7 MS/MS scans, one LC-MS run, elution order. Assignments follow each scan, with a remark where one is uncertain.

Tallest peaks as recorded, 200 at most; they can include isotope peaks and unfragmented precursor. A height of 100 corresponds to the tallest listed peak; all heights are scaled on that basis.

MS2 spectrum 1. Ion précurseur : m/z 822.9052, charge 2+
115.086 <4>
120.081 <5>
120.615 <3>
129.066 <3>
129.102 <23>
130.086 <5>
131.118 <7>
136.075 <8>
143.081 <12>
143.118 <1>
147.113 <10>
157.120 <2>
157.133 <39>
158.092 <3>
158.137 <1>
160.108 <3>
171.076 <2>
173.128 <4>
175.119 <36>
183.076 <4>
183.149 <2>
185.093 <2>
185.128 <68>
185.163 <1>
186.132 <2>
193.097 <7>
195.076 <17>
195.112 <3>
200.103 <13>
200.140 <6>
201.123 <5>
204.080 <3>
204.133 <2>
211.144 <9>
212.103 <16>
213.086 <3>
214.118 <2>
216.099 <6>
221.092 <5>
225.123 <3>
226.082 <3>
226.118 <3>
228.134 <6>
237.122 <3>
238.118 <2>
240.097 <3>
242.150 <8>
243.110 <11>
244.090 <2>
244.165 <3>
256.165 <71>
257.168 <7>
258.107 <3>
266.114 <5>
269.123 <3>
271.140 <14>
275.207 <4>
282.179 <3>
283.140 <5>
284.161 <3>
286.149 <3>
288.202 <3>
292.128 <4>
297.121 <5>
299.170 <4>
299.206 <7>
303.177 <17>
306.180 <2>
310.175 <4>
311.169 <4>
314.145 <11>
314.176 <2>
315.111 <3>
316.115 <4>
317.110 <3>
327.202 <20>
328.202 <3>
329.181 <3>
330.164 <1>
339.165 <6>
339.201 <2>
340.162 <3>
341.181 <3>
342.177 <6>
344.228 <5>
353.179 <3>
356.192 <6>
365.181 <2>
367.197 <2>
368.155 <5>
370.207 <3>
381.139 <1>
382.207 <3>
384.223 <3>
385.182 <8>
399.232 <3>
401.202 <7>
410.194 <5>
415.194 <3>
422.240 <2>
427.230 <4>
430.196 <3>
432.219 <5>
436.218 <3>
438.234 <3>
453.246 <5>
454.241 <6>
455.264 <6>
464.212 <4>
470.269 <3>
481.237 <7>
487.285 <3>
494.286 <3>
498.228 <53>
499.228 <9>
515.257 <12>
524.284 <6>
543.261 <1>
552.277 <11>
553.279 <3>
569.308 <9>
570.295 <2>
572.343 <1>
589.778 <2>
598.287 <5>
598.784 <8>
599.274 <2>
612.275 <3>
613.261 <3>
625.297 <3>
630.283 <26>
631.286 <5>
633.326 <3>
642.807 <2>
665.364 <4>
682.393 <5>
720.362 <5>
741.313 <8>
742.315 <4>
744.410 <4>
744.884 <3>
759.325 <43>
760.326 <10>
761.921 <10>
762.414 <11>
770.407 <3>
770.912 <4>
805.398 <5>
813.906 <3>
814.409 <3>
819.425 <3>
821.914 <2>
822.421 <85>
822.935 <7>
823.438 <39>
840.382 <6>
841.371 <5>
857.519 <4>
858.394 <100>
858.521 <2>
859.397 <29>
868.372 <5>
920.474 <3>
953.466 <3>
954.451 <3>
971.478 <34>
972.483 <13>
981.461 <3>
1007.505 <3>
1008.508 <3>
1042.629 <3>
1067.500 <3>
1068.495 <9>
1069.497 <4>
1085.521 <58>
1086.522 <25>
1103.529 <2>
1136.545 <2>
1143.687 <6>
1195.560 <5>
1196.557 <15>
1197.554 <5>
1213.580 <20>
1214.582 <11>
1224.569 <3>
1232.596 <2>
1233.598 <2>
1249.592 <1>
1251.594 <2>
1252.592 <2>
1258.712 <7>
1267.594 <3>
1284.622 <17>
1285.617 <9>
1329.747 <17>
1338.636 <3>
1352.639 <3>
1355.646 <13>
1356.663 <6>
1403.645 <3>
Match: no confident match

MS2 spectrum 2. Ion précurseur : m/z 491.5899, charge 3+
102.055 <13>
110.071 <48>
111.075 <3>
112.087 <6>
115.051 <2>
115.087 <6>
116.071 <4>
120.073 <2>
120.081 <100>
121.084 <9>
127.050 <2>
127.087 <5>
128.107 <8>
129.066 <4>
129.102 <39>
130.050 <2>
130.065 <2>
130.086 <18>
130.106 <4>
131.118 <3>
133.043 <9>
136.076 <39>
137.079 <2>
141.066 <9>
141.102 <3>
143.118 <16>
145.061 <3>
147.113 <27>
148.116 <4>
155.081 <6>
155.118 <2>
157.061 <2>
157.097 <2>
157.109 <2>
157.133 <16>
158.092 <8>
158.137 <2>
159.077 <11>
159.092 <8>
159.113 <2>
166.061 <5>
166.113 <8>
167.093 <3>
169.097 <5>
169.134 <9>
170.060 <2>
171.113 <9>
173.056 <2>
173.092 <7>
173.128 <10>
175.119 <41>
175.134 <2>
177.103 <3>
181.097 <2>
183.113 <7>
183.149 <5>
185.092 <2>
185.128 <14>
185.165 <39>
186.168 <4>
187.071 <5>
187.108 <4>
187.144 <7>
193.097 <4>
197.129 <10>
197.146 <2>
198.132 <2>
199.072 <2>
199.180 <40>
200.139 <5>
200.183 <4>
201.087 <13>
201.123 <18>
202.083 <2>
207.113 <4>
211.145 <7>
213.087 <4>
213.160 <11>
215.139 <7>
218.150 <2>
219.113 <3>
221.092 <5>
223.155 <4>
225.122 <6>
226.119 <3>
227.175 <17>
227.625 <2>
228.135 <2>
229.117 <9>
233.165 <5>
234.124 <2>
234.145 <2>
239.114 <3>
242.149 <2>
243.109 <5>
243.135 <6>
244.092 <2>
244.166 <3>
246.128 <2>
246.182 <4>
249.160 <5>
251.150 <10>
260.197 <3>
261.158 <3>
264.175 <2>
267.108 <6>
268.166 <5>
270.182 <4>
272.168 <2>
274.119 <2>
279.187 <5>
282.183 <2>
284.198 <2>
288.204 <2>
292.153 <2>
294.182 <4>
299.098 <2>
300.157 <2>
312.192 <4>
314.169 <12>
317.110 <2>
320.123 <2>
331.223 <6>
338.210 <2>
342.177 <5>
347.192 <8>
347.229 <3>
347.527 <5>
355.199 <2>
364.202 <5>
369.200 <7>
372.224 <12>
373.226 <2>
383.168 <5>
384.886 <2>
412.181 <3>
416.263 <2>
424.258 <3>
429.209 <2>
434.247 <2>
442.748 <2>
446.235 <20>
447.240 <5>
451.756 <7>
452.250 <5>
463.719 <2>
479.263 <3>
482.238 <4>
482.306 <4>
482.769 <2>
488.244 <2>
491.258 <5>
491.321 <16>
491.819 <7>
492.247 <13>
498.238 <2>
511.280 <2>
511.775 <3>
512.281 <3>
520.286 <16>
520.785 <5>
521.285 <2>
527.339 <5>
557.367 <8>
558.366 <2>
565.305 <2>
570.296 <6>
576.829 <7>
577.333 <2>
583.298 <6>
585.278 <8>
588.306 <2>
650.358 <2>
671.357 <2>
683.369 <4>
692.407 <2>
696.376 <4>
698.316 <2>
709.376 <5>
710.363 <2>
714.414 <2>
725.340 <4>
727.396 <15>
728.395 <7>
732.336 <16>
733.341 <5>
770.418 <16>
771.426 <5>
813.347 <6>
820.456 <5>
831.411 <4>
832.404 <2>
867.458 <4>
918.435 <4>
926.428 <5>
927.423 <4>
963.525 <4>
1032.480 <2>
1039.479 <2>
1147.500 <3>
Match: IVLDNSVFSEH(cam)R
ID confidence: 70%
Lower-ranked matches: n/a
Assignments:
175.119	y1
369.200	y2
498.238	y3
585.278	y4
732.336	y5
831.411	y6
918.435	y7
1032.480	y8
213.160	b2
157.109	y1-18
158.092	y1-17
185.165	a2
299.098	internal DNS-18
317.110	internal DNS
102.055	imm(E)
110.071	imm(H)
112.087	imm(R-17)
120.081	imm(F)
111.075	imm(H) 13C
121.084	imm(F) 13C
186.168	a2 13C
733.341	y5 13C

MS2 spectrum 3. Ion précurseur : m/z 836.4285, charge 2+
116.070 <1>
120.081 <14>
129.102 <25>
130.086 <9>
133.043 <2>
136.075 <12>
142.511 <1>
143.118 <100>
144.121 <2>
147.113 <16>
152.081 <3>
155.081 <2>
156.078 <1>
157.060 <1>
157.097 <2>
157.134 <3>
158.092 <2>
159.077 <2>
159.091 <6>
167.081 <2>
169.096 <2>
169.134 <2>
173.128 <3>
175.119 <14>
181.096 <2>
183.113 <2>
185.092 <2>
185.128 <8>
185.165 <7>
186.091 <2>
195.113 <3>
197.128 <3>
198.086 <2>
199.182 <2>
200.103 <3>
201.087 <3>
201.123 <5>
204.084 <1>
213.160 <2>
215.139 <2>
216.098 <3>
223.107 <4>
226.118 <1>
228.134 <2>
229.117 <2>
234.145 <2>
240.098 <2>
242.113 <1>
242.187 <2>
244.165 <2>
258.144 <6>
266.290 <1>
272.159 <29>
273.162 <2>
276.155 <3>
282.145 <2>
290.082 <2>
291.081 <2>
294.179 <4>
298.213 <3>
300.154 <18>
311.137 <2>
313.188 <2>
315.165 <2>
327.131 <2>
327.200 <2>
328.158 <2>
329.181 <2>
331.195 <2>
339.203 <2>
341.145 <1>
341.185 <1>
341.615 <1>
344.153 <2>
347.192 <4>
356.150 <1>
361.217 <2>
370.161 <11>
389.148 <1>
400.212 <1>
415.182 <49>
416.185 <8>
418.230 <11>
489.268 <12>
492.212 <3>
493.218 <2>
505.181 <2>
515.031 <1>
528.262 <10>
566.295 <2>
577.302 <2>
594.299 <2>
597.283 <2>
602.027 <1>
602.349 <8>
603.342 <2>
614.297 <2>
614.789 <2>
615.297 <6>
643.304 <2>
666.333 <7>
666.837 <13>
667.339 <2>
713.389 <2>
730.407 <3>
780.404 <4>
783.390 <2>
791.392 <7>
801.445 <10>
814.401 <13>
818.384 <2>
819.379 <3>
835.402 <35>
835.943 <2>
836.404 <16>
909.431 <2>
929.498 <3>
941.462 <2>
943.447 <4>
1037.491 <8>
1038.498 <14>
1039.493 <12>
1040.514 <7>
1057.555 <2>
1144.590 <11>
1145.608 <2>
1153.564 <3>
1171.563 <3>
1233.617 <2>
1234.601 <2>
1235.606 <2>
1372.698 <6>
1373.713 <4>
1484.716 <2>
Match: (cam)-IEDLSQQAQLAAAEK
ID confidence: 75%
Lower-ranked matches: n/a
Assignments:
147.113	y1
276.155	y2
347.192	y3
418.230	y4
489.268	y5
602.349	y6
730.407	y7
801.445	y8
929.498	y9
1057.555	y10
1144.590	y11
1372.698	y13
300.154	b2
415.182	b3
528.262	b4
615.297	b5
129.102	y1-18
130.086	y1-17
258.144	y2-18
329.181	y3-18
400.212	y4-18
713.389	y7-17
1484.716	y14-17
282.145	b2-18
597.283	b5-18
143.118	a1
272.159	a2
157.134	internal LA-28
173.128	internal LS-28
183.113	internal LS-18
185.128	internal LA
198.086	internal SQ-18
200.103	internal QA
201.087	internal AE
201.123	internal LS
216.098	internal SQ
229.117	internal DL
313.188	internal AQL
327.200	internal LAAA
328.158	internal QQA
344.153	internal SQQ
144.121	a1 13C
273.162	a2 13C
416.185	b3 13C
1373.713	y13 13C

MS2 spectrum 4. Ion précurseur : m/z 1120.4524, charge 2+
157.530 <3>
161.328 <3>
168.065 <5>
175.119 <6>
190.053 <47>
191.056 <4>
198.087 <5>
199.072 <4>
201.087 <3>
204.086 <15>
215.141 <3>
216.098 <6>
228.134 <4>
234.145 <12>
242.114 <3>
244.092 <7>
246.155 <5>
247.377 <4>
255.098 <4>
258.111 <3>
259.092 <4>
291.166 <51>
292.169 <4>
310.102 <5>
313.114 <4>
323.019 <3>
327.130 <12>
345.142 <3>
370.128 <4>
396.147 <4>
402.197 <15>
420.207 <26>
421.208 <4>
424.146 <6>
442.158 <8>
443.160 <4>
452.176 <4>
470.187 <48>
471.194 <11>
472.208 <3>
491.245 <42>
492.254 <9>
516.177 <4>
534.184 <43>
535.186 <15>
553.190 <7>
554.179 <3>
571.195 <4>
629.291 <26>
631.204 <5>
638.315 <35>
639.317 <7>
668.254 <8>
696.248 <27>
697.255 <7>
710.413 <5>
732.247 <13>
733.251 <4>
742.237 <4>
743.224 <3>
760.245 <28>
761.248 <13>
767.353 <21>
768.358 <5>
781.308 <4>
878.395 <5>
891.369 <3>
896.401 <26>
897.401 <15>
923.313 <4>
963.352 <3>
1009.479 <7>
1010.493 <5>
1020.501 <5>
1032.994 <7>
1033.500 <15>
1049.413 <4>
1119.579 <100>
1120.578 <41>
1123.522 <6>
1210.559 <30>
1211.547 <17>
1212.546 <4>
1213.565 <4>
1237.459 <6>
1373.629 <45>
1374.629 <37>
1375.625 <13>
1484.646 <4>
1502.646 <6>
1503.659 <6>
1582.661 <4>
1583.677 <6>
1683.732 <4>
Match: TMEDM(ox)NEYSNIEEFAEGSK
ID confidence: 80%
Lower-ranked matches: TM(ox)EDMNEYSNIEEFAEGSK [20%]
Assignments, assuming the first:
234.145	y2
291.166	y3
420.207	y4
491.245	y5
638.315	y6
767.353	y7
896.401	y8
1009.479	y9
1123.522	y10
1210.559	y11
1373.629	y12
1502.646	y13
402.197	y4-18
878.395	y8-18
1484.646	y13-18
345.142	internal AEGS
292.169	y3 13C
421.208	y4 13C
639.317	y6 13C
768.358	y7 13C
897.401	y8 13C
1374.629	y12 13C
1375.625	y12 13C2
1503.659	y13 13C

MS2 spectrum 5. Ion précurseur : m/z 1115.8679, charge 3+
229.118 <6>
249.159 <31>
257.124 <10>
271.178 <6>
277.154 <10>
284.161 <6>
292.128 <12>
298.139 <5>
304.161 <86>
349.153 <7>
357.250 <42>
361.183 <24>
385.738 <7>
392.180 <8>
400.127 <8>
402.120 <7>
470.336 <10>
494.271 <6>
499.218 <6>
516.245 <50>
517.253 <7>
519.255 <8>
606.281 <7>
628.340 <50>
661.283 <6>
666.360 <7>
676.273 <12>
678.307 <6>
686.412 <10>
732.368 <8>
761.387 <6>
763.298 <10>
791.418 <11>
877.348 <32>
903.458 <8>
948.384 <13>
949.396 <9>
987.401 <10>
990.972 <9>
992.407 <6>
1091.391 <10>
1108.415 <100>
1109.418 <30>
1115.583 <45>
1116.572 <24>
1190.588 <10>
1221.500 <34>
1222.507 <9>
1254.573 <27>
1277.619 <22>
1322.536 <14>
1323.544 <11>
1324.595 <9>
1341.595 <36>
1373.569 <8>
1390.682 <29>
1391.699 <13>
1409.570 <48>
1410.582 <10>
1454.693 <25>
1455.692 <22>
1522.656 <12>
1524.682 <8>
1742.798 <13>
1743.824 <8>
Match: LYQNSPLSSHPVVALSELSTLC(cam)ANSC(cam)PDER at M+1
ID confidence: 99%
Lower-ranked matches: n/a
Assignments:
304.161	y2
516.245	y4
676.273	y5
763.298	y6
877.348	y7
948.384	y8
1108.415	y9
1221.500	y10
1322.536	y11
1409.570	y12
1522.656	y13
277.154	b2
519.255	b4
606.281	b5
903.458	b8
499.218	y4-17
1091.391	y9-17
1190.588	b22-17^2
1454.693	b27-18^2
249.159	a2
292.128	internal YQ
517.253	y4 13C
1109.418	y9 13C
1222.507	y10 13C
1323.544	y11 13C
1410.582	y12 13C

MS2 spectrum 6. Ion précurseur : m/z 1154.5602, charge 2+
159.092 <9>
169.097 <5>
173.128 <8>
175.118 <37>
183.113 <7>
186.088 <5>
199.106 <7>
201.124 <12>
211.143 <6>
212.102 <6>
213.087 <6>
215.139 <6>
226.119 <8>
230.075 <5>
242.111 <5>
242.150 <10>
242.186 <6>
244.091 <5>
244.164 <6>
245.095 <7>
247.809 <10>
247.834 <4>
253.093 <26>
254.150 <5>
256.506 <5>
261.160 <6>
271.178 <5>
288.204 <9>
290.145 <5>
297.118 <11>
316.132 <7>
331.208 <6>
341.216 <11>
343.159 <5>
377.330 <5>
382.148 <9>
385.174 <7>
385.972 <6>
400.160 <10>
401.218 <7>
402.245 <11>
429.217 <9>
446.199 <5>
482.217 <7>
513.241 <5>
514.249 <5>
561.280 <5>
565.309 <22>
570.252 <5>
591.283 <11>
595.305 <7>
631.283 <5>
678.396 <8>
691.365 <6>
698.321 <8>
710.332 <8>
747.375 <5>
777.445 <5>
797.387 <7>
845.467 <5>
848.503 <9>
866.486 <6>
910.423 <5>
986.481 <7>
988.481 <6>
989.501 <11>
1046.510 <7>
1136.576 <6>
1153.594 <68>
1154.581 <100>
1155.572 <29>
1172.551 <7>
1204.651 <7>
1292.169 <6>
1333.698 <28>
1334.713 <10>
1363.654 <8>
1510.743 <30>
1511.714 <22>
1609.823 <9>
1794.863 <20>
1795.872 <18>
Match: HDFLGQVFC(cam)TLGEIVGSQGSR at M+1
ID confidence: 90%
Lower-ranked matches: n/a
Assignments:
175.118	y1
591.283	y6
989.501	y10
1363.654	y13
1510.743	y14
1609.823	y15
1794.863	y17
253.093	b2
400.160	b3
513.241	b4
698.321	b6
797.387	b7
429.217	y4-18
382.148	b3-18
986.481	b18-17^2
514.249	b4 13C
1795.872	y17 13C

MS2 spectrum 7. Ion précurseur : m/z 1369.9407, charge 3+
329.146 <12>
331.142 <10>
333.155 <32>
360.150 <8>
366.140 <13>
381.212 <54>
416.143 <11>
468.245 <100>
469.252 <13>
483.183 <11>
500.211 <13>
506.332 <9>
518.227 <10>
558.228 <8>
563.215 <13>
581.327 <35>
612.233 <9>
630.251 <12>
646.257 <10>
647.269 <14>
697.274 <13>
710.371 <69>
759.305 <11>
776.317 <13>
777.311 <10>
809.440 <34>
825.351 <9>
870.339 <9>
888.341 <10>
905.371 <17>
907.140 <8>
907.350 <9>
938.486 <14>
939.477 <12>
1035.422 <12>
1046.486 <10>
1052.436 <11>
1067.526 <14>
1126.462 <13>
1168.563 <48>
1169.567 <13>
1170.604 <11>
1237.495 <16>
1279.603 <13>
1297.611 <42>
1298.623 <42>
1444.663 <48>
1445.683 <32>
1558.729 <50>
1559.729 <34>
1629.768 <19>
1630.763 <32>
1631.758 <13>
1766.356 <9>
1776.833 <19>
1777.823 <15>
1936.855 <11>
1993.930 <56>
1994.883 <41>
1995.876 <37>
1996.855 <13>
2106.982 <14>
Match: AENGQFEEFGQTFGENDVIGC(cam)FANFETEEVELSFSK at M+2
ID confidence: 95%
Lower-ranked matches: n/a
Assignments:
381.212	y3
468.245	y4
581.327	y5
710.371	y6
809.440	y7
938.486	y8
1067.526	y9
1168.563	y10
1297.611	y11
1444.663	y12
1558.729	y13
1629.768	y14
1776.833	y15
1936.855	y16
2106.982	y18
500.211	b5
647.269	b6
776.317	b7
905.371	b8
1052.436	b9
1237.495	b11
1279.603	y11-18
483.183	b5-17
630.251	b6-17
759.305	b7-17
888.341	b8-17
1035.422	b9-17
329.146	internal NDV
331.142	internal IGC(cam)
333.155	internal GQF
416.143	internal GEND
469.252	y4 13C
1169.567	y10 13C
1298.623	y11 13C
1559.729	y13 13C
1630.763	y14 13C
1631.758	y14 13C2
1777.823	y15 13C

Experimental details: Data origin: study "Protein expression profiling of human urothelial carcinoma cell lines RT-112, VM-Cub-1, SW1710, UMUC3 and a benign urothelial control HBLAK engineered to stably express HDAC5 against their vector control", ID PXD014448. Sample from Homo sapiens. Experimental condition: strain: UM-UC-3; material: cultured cells; genotype: empty vector control; health: urothelial carcinoma; medium: DMEM GlutaMAX with 10% fetal calf serum. Proteolytic enzyme: trypsin. Fragment spectra were generated by HCD and measured on Q Exactive.